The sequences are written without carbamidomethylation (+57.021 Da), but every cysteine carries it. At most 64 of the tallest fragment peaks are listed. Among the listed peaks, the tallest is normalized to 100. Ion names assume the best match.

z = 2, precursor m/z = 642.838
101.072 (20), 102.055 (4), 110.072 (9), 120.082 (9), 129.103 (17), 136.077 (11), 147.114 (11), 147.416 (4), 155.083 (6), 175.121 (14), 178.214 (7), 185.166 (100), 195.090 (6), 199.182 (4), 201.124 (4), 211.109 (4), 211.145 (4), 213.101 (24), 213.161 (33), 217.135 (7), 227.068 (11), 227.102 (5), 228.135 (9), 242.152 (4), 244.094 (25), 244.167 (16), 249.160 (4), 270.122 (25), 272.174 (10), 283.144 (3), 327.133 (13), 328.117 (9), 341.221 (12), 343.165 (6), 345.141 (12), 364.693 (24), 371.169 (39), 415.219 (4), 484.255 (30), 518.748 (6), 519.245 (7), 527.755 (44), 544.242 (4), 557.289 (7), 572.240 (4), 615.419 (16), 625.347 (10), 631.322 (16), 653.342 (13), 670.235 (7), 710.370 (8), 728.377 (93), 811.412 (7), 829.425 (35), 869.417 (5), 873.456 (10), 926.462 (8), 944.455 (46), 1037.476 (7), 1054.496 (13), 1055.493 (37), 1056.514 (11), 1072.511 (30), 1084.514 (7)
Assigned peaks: 213.101 [y2 +HG], 270.122 [y3 +G], 371.169 [y4 +T], 484.255 [y5 +L], 631.322 [y6 +F], 728.377 [y7 +P], 364.693 [y7²⁺], 829.425 [y8 +T], 415.219 [y8²⁺], 944.455 [y9 +D], 1072.511 [y10 +Q], 213.161 [b2 +LV], 341.221 [b3 +Q], 557.289 [b5 +DT], 195.090 [y2-H2O], 710.370 [y7-H2O], 811.412 [y8-H2O], 1054.496 [y10-H2O], 1055.493 [y10-NH3], 527.755 [y10-H2O²⁺], 185.166 [a2], 228.135 [internal-VQ], 244.094 [internal-QD], 327.133 [internal-QDT-H2O], 343.165 [internal-VQD], 345.141 [internal-QDT], 653.342 [internal-PFLTGH], 101.072 [Q immonium], 110.072 [H immonium], 120.082 [F immonium], 1056.514 [y10-NH3+i]
Putative peptide: LVQDTPFLTGHG, probability 99%
PTMs: none; Formula: C58H89N15O18; Calculated monoisotopic mass: 1283.6510 Da; Share of listed intensity explained: 75%; Precursor neutral mass: 1283.661 Da; Specificity: one end was not made by the enzyme

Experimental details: The sample: run type: standard; material: synthetic tryptic peptide pool. The instrument was Orbitrap Fusion ETD, and the fragmentation method was HCD. The peptides are synthetic standards.